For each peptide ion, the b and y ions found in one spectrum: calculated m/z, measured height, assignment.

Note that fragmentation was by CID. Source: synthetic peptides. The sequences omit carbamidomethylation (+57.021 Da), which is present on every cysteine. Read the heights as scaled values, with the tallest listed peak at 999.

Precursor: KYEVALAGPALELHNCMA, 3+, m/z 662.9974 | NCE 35
[211.108 1] "b3++"
[221.095 16] "y2+"
[292.166 3] "b2+"
[296.160 2] "b5++"
[373.160 9] "y6++"
[381.126 12] "y3+"
[388.221 9] "b7++"
[421.208 5] "b3+"
[437.681 16] "y7++"
[465.258 9] "b9++"
[495.169 12] "y4+"
[500.777 32] "b10++"
[520.277 22] "b4+"
[529.742 19] "y9++"
[557.319 70] "b11++"
[578.268 57] "y10++"
[591.314 27] "b5+"
[606.779 64] "y11++"
[621.840 81] "b12++"
[632.228 49] "y5+"
[642.297 41] "y12++"
[678.382 20] "b13++"
[704.398 22] "b6+"
[734.358 5] "y14++"
[745.312 39] "y6+"
[746.912 94] "b14++"
[775.435 34] "b7+"
[783.892 11] "y15++"
[803.933 41] "b15++"
[832.456 34] "b8+"
[848.413 20] "y16++"
[874.355 53] "y7+"
[883.948 999] "b16++"
[929.509 94] "b9+"
[929.945 94] "y17++"
[949.469 209] "b17++"
[987.439 16] "y8+"
[1000.546 18] "b10+"
[1058.476 3] "y9+"
[1113.630 7] "b11+"
[1155.529 5] "y10+"
[1212.550 5] "y11+"
[1242.673 1] "b12+"
[1695.819 1] "y16+"

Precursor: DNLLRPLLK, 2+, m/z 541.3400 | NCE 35
[230.077 260] "b2+"
[260.197 73] "y2+"
[343.161 135] "b3+"
[355.203 5] "b6++"
[370.263 23] "y6++"
[373.281 8] "y3+"
[411.745 44] "b7++"
[426.805 145] "y7++"
[456.245 19] "b4+"
[468.287 82] "b8++"
[470.334 271] "y4+"
[483.827 999] "y8++"
[612.346 309] "b5+"
[626.435 252] "y5+"
[709.399 11] "b6+"
[739.519 409] "y6+"
[822.483 252] "b7+"
[852.603 109] "y7+"
[935.567 633] "b8+"
[966.646 1] "y8+"

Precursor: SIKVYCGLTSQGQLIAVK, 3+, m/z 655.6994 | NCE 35
[201.123 18] "b2+"
[246.181 86] "y2+"
[272.197 40] "y5++"
[296.179 20] "b5++"
[317.218 416] "y3+"
[329.218 68] "b3+"
[336.226 17] "y6++"
[376.194 32] "b6++"
[428.287 96] "b4+"
[430.302 245] "y4+"
[461.247 113] "b8++"
[472.282 116] "y9++"
[511.771 163] "b9++"
[522.806 176] "y10++"
[543.386 170] "y5+"
[555.287 114] "b10++"
[591.350 189] "b5+"
[619.316 555] "b11++"
[671.445 133] "y6+"
[728.466 554] "y7+"
[751.381 254] "b6+"
[768.398 256] "b14++"
[769.406 71] "y14++"
[808.402 122] "b7+"
[818.940 198] "y15++"
[824.940 661] "b15++"
[856.525 279] "y8+"
[860.459 388] "b16++"
[882.987 111] "y16++"
[909.993 999] "b17++"
[921.486 194] "b8+"
[939.529 82] "y17++"
[943.557 194] "y9+"
[1022.534 83] "b9+"
[1044.605 129] "y10+"
[1109.566 47] "b10+"
[1157.689 5] "y11+"
[1294.646 13] "b12+"

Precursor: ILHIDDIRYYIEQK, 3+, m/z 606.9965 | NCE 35
[202.611 1] "y3++"
[227.175 17] "b2+"
[239.163 5] "b4++"
[259.153 5] "y4++"
[275.171 17] "y2+"
[354.190 5] "b6++"
[364.234 52] "b3+"
[404.214 3] "y3+"
[422.216 6] "y6++"
[477.318 27] "b4+"
[488.782 13] "b8++"
[500.267 27] "y7++"
[517.298 18] "y4+"
[556.809 999] "y8++"
[570.314 27] "b9++"
[592.345 39] "b5+"
[614.322 13] "y9++"
[651.846 8] "b10++"
[671.836 55] "y10++"
[680.361 17] "y5+"
[707.372 321] "b6+"
[708.388 142] "b11++"
[728.378 160] "y11++"
[772.909 49] "b12++"
[796.907 261] "y12++"
[820.456 7] "b7+"
[836.938 39] "b13++"
[843.425 9] "y6+"
[853.449 16] "y13++"
[976.557 2] "b8+"
[999.526 3] "y7+"
[1112.610 3] "y8+"
[1302.684 1] "b10+"
[1342.664 1] "y10+"
[1415.768 2] "b11+"
[1544.811 1] "b12+"

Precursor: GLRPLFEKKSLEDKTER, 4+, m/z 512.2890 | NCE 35
[164.111 2] "b3++"
[171.113 7] "b2+"
[175.119 98] "y1+"
[178.440 1] "y4+++"
[203.108 14] "y3++"
[267.156 154] "y4++"
[269.179 11] "b5++"
[297.491 3] "y7+++"
[304.162 87] "y2+"
[324.669 624] "y5++"
[327.214 103] "b3+"
[342.713 24] "b6++"
[357.222 9] "b9+++"
[369.200 15] "y9+++"
[386.233 5] "b10+++"
[389.190 27] "y6++"
[405.209 596] "y3+"
[407.235 54] "b7++"
[411.898 284] "y10+++"
[424.267 16] "b4+"
[445.733 44] "y7++"
[466.942 24] "b12+++"
[471.282 31] "b8++"
[489.249 247] "y8++"
[503.935 394] "y12+++"
[505.284 114] "b13+++"
[533.304 134] "y4+"
[535.329 111] "b9++"
[537.351 167] "b5+"
[541.630 3] "y13+++"
[553.296 272] "y9++"
[573.981 70] "y14+++"
[578.846 17] "b10++"
[581.665 46] "b15+++"
[617.344 113] "y10++"
[626.014 56] "y15+++"
[635.388 66] "b11++"
[648.331 107] "y5+"
[663.709 13] "y16+++"
[681.865 59] "y11++"
[684.419 182] "b6+"
[699.909 999] "b12++"
[755.399 40] "y12++"
[757.422 397] "b13++"
[777.374 42] "y6+"
[811.941 3] "y13++"
[813.462 384] "b7+"
[821.470 66] "b14++"
[860.467 4] "y14++"
[890.458 14] "y7+"
[941.557 105] "b8+"
[977.490 42] "y8+"
[1069.652 9] "b9+"
[1105.585 11] "y9+"
[1269.768 1] "b11+"

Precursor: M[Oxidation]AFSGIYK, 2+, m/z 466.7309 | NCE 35
[147.113 31] "y1+"
[219.080 265] "b2+"
[284.160 1] "y5++"
[310.176 195] "y2+"
[357.695 36] "y6++"
[366.148 237] "b3+"
[393.213 1] "y7++"
[423.260 21] "y3+"
[453.180 35] "b4+"
[480.282 166] "y4+"
[510.202 10] "b5+"
[567.314 518] "y5+"
[623.286 60] "b6+"
[714.382 999] "y6+"
[785.419 137] "y7+"
[786.349 81] "b7+"

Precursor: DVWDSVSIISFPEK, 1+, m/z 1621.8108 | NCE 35
[516.209 37] "b4+"
[520.277 191] "y4+"
[603.241 72] "b5+"
[607.309 582] "y5+"
[702.309 178] "b6+"
[720.393 587] "y6+"
[789.341 224] "b7+"
[833.477 192] "y7+"
[902.425 173] "b8+"
[920.509 491] "y8+"
[1015.509 229] "b9+"
[1019.577 52] "y9+"
[1102.542 83] "b10+"
[1106.609 999] "y10+"
[1221.636 265] "y11+"
[1249.610 34] "b11+"
[1346.663 33] "b12+"
[1407.715 228] "y12+"
[1506.784 585] "y13+"